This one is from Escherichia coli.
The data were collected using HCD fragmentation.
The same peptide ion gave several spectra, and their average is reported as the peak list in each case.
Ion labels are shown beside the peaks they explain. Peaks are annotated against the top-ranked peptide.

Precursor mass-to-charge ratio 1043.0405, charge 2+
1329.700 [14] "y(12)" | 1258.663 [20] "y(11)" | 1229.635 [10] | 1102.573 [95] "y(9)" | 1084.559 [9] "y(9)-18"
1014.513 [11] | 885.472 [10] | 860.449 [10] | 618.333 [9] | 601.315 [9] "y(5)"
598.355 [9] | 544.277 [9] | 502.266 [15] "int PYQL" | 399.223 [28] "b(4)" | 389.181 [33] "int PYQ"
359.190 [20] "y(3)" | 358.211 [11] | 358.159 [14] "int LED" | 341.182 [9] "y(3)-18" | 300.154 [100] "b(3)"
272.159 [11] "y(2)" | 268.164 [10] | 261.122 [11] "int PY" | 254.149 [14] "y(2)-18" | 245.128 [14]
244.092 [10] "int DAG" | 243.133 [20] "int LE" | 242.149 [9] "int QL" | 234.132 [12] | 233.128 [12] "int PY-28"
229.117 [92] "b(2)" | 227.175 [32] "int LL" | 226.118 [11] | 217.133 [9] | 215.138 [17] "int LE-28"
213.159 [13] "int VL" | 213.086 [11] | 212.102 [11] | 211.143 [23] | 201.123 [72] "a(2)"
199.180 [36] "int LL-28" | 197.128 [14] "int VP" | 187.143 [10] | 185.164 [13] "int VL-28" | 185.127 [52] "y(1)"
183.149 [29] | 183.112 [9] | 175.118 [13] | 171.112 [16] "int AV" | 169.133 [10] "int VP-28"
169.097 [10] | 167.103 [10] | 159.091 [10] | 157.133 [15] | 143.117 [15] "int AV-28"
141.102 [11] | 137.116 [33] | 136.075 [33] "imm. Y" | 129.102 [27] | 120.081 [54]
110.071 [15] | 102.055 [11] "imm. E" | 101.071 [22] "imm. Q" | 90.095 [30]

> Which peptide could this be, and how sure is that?
DIAVLEDAGVPYQLLESSR[Label:13C(6)15N(4)]
Confidence: very high, 99%
Close rivals: none found

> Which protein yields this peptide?
D-amino acid dehydrogenase (dadA, P0A6J5), residues 153 to 171.

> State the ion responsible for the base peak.
What appears at m/z 300.154 is b(3), namely the first 3 residues (DIA), charge 1+.